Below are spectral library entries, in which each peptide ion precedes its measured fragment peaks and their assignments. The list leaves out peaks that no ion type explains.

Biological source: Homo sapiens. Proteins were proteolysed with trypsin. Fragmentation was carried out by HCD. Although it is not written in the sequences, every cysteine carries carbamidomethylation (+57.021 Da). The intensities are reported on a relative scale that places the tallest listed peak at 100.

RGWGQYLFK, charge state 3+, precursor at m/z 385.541
120.080 40 imm F
129.102 29 y1-H2O+
130.086 32 y1-NH3+
136.075 100 imm Y
147.112 42 y1+
294.178 74 y2+
372.214 26 a3+
400.211 20 b3+
407.263 25 y3+
457.229 75 b4+
570.325 36 y4+
585.284 72 b5+
681.350 21 y5-NH3+
Certainty: confident, 99%